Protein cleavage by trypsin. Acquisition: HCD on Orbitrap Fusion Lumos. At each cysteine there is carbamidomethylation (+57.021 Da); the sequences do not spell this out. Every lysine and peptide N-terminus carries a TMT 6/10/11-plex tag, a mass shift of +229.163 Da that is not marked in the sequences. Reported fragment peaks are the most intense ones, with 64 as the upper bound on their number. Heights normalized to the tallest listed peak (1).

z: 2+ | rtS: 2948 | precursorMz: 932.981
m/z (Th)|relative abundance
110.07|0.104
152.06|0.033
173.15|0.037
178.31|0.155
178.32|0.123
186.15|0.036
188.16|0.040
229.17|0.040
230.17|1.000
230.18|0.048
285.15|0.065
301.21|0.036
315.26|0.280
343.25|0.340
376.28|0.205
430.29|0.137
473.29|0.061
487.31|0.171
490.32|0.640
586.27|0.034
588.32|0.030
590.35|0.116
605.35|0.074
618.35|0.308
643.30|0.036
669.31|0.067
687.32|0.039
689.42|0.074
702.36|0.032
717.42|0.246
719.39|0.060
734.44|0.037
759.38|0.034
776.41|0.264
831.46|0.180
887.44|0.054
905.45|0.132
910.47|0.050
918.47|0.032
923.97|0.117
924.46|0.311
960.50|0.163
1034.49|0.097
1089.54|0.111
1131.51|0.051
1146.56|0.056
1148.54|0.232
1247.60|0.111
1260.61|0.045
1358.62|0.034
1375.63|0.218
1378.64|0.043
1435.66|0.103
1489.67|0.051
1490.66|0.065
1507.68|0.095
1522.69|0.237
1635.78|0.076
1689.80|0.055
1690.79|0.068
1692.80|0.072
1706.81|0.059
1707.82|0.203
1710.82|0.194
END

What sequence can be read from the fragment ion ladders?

The precursor m/z of 932.981 at charge 2+ translates to a neutral mass of 1863.947 Da.

Reading from the C-terminal end, the y series starts at water plus a proton (19.018):
y1 376.28: +357.26 = K(+229.16)
y2 490.32: +114.04 = N
y3 605.35: +115.03 = D
y4 719.39: +114.04 = N
y5 776.41: +57.02 = G
y6 905.45: +129.04 = E
y7 1034.49: +129.04 = E
y8 1148.54: +114.05 = N
y9 1247.60: +99.06 = V
y10 1378.64: +131.04 = M
y11 1435.66: +57.02 = G
y12 1522.69: +87.03 = S
From the last y ion up to MH+: 342.26 = L/I with the terminal +229.16

b series, read from the N-terminus, beginning at a proton (1.007):
b1 343.25: +342.24 = L/I with the terminal +229.16
b2 430.29: +87.04 = S
b3 487.31: +57.02 = G
b4 618.35: +131.04 = M
b5 717.42: +99.07 = V
b6 831.46: +114.04 = N
b7 960.50: +129.04 = E
b8 1089.54: +129.04 = E
b9 1146.56: +57.02 = G
b10 1260.61: +114.05 = N
b11 1375.63: +115.02 = D
b12 1489.67: +114.04 = N
Step from the last b ion to MH+ less water: 357.27 = K(+229.16)

The spectrum is assigned to ISGMVNEEGNDNK, calculated mass 1863.940 Da. Caveat: nothing in these steps tells L from I.

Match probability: 99%
Assignments: [(230.17, "tag ion"), (315.26, "a1"), (343.25, "b1"), (376.28, "y1"), (430.29, "b2"), (473.29, "y2-NH3"), (487.31, "b3"), (490.32, "y2"), (588.32, "y3-NH3"), (590.35, "a4"), (605.35, "y3"), (618.35, "b4"), (689.42, "a5"), (702.36, "y4-NH3"), (717.42, "b5"), (719.39, "y4"), (759.38, "y5-NH3"), (776.41, "y5"), (831.46, "b6"), (887.44, "y6-H2O"), (905.45, "y6"), (923.97, "parent-H2O++"), (924.46, "parent-NH3++"), (960.50, "b7"), (1034.49, "y7"), (1089.54, "b8"), (1131.51, "y8-NH3"), (1146.56, "b9"), (1148.54, "y8"), (1247.60, "y9"), (1260.61, "b10"), (1358.62, "b11-NH3"), (1375.63, "b11"), (1378.64, "y10"), (1435.66, "y11"), (1489.67, "b12"), (1490.66, "b12 isotope"), (1522.69, "y12")]